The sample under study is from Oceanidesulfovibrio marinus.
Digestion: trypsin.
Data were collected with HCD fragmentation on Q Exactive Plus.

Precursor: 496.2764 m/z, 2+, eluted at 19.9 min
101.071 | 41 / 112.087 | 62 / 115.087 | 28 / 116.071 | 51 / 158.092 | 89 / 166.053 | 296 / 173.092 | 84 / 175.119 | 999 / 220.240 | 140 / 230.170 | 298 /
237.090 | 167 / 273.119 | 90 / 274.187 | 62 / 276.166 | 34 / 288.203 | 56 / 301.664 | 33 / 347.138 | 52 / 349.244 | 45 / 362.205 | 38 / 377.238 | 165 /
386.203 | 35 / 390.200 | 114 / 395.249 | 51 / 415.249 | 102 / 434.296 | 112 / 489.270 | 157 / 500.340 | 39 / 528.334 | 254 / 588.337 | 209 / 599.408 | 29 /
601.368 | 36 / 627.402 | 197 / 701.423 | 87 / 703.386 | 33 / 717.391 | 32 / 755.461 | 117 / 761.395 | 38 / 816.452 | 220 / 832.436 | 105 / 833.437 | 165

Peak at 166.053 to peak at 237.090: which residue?
Spacing 71.037 -> alanine (A), residue mass 71.037.

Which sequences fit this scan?
#1 (+229.16)-GQLVQAM(+15.99): 0.99

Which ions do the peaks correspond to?
101.071 -> imm(Q), 166.053 -> y1+, 173.092 -> y2-CH4SO+, 230.170 -> intact tag, 237.090 -> y2+, 347.138 -> y3-H2O+, 415.249 -> b2+, 500.340 -> a3+, 528.334 -> b3+, 599.408 -> a4+, 627.402 -> b4+, 755.461 -> b5+

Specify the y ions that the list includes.
y1 and y2.

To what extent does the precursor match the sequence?
Computed m/z 496.2758, giving +1.1 ppm error.

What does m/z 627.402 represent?
m/z: 627.402 | Ion: b4+ | Description: the first 4 residues (GQLV), charge 1+

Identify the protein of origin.
Alpha-hydroxy-acid oxidizing protein (DQK91_06525, A0A6P1ZI89), residues 315 to 321.